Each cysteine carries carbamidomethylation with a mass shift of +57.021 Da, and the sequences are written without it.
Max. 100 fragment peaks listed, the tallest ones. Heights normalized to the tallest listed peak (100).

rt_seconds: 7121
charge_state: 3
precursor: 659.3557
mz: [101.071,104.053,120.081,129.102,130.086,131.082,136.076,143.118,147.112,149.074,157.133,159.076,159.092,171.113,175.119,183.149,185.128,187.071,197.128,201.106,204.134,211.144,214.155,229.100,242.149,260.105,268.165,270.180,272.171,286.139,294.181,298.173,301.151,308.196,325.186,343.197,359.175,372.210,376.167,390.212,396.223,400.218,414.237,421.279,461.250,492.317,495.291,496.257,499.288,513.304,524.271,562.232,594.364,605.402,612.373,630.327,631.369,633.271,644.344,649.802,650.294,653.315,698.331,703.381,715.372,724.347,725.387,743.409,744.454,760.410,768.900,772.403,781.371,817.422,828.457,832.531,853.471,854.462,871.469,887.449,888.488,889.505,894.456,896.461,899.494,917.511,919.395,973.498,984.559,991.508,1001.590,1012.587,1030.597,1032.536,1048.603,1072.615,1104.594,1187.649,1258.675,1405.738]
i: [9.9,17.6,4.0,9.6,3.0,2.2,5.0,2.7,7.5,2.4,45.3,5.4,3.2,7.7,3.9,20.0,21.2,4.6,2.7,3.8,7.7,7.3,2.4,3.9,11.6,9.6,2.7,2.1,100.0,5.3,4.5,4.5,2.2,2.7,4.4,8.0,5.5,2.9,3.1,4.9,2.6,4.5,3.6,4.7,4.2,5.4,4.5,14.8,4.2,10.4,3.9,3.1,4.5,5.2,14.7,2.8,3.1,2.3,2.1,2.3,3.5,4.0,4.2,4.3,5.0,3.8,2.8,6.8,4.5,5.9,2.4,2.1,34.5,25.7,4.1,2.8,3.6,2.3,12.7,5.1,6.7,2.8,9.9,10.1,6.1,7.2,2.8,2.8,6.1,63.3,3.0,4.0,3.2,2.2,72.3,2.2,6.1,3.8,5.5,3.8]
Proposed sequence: ALGTPMFADAIKEAVAWGK, highly likely
Mass error: +10.9 ppm
Cleavages seen: 15 of 18
Residues the ladder does not order: A1-L2, E13-V15
Fragment ions:
- Imm-M, 104.05
- Imm-F, 120.08
- y1-H2O, 129.10
- y1-NH3, 130.09
- y1, 147.11
- a2, 157.13
- Imm-W, 159.09
- b2, 185.13
- y2, 204.13
- a3, 214.16
- b3, 242.15
- b4-H2O, 325.19
- b4, 343.20
- PMF internal, 376.17
- y3, 390.21
- y4, 461.25
- PMFAD internal, 562.23
- PMFADA internal, 633.27
- y13^2, 703.38
- y7, 760.41
- y14^2, 768.90
- y15^2, 817.42
- y8-NH3, 871.47
- y17-H2O^2, 887.45
- y8, 888.49
- y17^2, 896.46
- y9-NH3, 984.56
- y9, 1001.59
- y10, 1072.62
- y11, 1187.65
- y12, 1258.68
- y13, 1405.74
Probably co-isolated: LGATAVVMQLPIGAETEFK [z=3] - b2 171.11, y2 294.18, b5 414.24, b6 513.30, y4 524.27, b7 612.37, y5 653.32, y6 724.35, b8 743.41, y7 781.37, y8 894.46, y9 991.51, y10 1104.59

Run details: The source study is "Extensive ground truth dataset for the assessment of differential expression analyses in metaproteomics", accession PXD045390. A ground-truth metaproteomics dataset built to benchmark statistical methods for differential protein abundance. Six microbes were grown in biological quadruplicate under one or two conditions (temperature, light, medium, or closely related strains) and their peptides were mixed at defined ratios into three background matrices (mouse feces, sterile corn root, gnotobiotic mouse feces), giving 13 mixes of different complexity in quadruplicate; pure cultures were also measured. Enzyme used for proteolysis: trypsin. Instrument: Orbitrap Exploris 480; fragmentation: HCD.